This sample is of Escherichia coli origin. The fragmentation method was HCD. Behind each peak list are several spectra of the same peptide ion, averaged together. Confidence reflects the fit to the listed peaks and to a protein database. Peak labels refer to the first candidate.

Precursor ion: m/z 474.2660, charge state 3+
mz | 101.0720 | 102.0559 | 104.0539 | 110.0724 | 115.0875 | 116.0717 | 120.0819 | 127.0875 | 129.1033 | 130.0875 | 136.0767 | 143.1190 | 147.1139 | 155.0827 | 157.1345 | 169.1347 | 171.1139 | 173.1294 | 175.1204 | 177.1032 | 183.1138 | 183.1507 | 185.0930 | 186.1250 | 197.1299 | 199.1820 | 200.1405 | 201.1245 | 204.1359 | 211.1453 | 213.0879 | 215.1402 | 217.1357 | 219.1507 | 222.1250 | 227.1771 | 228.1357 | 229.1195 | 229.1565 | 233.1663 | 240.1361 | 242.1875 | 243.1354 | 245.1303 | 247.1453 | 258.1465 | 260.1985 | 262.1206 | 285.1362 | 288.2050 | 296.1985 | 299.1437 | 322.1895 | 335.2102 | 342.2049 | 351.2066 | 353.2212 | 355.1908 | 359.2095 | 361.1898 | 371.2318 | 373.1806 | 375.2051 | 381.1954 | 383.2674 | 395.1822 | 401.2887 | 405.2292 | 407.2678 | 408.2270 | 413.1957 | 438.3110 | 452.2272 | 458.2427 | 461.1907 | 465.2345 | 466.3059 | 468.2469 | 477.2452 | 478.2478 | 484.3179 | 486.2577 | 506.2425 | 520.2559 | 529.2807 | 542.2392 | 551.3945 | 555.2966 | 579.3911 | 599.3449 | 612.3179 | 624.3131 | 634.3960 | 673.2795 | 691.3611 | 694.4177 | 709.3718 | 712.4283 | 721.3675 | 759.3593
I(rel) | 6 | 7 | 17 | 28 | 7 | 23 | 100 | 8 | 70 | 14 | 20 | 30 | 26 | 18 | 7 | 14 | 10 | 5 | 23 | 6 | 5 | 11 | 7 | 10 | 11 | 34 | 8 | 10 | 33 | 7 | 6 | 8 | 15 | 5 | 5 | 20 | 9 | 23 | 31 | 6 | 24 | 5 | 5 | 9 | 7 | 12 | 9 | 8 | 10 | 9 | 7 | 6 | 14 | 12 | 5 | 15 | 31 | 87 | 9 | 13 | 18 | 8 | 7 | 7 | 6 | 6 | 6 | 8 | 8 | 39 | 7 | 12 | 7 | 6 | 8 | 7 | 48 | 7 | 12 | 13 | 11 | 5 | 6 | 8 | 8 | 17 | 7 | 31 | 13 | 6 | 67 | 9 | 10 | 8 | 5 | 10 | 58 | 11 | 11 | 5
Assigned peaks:
ion	m/z
y1	147.1139
y2	204.1359
y3	351.2066
y4	408.2270
y5	555.2966
y6	612.3179
y7	709.3718
y7++	355.1908
b2	258.1465
b3	371.2318
b4	484.3179
b6	712.4283
y1-H2O	129.1033
y1-NH3	130.0875
y2-H2O	186.1250
b2-H2O	240.1361
b3-H2O	353.2212
b4-H2O	466.3059
b5-H2O	579.3911
b6-H2O	694.4177
a1	102.0559
int(PG-CO)	127.0875
int(PG)	155.0827
int(DP-CO)	185.0930
int(LL-CO)	199.1820
int(LD-CO)	201.1245
int(DP)	213.0879
int(LL)	227.1771
int(LD)	229.1195
int(KL)	242.1875
int(GFG)	262.1206
int(LLD)	342.2049
int(PGFGF)	506.2425
immonium F	120.0819
Peptide candidates:
* EKLLLDPGFGFGK, 0.99
Calculated monoisotopic mass: 1419.7762 Da
Matched intensity: 57%
Organism: Escherichia coli
Order taken from the database: E1-K2, L5-D6